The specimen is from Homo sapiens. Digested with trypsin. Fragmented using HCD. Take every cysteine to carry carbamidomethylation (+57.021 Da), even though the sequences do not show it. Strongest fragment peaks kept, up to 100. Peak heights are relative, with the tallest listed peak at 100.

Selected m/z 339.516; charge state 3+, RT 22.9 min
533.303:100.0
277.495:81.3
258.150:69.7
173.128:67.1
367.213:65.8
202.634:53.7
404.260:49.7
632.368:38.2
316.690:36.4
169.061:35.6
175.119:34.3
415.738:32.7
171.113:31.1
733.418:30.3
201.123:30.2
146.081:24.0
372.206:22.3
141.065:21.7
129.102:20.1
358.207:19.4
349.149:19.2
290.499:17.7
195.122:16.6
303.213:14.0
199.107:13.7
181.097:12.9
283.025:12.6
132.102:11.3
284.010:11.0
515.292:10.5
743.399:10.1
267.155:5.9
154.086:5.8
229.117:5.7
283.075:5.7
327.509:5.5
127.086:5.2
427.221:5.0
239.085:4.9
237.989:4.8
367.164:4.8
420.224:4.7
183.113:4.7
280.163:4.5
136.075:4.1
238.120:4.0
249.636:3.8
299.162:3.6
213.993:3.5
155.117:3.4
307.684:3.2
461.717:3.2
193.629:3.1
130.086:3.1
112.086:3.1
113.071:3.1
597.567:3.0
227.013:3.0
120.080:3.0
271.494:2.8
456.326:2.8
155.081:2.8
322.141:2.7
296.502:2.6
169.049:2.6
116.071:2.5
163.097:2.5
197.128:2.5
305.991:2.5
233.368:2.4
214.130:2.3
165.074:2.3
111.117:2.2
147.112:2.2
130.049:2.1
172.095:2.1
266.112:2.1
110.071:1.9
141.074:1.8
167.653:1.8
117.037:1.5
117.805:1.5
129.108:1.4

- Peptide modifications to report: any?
  No.

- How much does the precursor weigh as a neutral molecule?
  In daltons, 1015.526, from (m/z − 1.00728) × 3.

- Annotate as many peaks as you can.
  175.119: y1
303.213: y2
404.260: y3
202.634: y3++
533.303: y4
267.155: y4++
632.368: y5
316.690: y5++
733.418: y6
367.213: y6++
415.738: y7++
277.495: y7+++
296.502: y8+++
193.629: y3-H2O++
515.292: y4-H2O
258.150: y4-H2O++
307.684: y5-H2O++
358.207: y6-H2O++
169.061: b2-H2O
266.112: b3-H2O
367.164: b4-H2O
127.086: int GP-CO
155.081: int GP
171.113: int PT-CO
173.128: int TV-CO
181.097: int PT-H2O
183.113: int TV-H2O
199.107: int PT
201.123: int TV
229.117: int VE
427.221: int PTVE
112.086: immonium R-NH3

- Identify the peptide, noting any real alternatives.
  EGPTVETKR - confident, 99%